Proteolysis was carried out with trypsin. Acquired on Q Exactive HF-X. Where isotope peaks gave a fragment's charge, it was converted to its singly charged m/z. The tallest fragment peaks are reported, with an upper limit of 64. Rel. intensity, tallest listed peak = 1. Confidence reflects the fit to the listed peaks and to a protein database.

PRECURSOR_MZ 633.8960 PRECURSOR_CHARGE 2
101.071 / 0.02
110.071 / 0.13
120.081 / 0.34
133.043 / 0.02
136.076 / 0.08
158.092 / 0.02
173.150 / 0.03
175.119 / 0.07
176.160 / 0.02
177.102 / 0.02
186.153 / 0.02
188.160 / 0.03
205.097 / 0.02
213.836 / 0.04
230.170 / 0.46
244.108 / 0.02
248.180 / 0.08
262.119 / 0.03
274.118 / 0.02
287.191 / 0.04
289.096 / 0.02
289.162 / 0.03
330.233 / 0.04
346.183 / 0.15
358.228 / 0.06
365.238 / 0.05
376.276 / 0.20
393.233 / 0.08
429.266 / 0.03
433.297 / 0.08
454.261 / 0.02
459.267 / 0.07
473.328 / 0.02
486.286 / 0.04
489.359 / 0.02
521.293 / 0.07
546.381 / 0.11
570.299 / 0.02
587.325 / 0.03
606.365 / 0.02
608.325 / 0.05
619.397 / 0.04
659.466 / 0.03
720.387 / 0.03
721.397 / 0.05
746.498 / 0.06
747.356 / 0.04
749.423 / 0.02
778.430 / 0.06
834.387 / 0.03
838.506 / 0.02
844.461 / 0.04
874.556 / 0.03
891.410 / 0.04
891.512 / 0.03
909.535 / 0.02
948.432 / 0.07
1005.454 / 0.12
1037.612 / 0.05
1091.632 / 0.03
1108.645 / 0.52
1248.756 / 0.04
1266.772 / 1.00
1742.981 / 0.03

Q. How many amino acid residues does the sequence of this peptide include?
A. A total of 7 residues.

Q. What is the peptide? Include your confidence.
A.
- (+229.16)-YQSLGIK(+229.16) (99%)

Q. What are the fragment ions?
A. y1 at 376.276 | y2 at 489.359 | y3 at 546.381 | y4 at 659.466 | y4 2+ at 330.233 | y5 at 746.498 | y6 at 874.556 | b1 at 393.233 | b2 at 521.293 | b3 at 608.325 | b5 at 778.430 | b6 at 891.512 | y6-NH3 2+ at 429.266 | a1 at 365.238 | immonium Q at 101.071 | immonium Y at 136.076 | tag ion at 230.170

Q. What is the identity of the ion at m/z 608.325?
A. You are looking at b3 at m/z 608.325, which corresponds to the first 3 residues (YQS), charge 1+.

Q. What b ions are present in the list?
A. b1, b2, b3, b5 and b6.

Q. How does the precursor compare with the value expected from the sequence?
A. The m/z should be 633.8947 in theory, so the error is +2.0 ppm.